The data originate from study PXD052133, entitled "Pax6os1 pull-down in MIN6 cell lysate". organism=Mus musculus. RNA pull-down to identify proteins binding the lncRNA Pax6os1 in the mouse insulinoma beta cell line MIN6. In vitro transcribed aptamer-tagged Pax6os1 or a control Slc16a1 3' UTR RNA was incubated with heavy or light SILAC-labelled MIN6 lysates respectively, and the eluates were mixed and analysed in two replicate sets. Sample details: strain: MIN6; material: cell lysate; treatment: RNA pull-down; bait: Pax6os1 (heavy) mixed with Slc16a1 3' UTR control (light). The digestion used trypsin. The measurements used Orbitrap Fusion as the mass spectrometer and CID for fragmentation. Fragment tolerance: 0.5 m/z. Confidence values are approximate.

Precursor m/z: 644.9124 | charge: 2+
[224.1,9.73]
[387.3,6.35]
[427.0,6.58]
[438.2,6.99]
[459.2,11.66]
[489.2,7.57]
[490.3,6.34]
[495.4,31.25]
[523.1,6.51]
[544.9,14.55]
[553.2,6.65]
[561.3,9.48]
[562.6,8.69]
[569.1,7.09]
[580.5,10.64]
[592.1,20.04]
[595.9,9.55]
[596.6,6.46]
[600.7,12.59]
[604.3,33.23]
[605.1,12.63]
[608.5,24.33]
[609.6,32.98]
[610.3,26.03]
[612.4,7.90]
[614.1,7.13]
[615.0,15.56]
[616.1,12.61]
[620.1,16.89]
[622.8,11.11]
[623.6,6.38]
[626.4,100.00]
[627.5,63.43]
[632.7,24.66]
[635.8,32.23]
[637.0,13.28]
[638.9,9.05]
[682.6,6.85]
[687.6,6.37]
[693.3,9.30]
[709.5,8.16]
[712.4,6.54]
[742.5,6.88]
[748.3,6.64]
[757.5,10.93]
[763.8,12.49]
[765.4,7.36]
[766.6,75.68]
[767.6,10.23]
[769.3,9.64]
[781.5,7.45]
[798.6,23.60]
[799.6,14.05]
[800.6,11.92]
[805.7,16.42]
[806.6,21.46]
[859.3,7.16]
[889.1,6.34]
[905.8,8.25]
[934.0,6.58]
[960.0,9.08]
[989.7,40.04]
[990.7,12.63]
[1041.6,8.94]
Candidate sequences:
#1 SLVSK[Label:13C(6)15N(2)]GILVQTK[Label:13C(6)15N(2)]: confident
Chemical formula: C45[13C]12H105N11[15N]4O17
Precursor error: +0.4 ppm
Bond coverage: 8 of 11
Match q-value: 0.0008
Taxon: Mus musculus
Residues whose order the peaks leave open: S1-L2, Q10-K12
Peak assignments:
596.6  y5
709.5  y6
766.6  y7
989.7  y9
544.9  y10(2+)
387.3  b4
580.5  b6
806.6  b8
905.8  b9
495.4  y9(2+) or a5
635.8  prec-H2O(2+)
767.6  y7+i
990.7  y9+i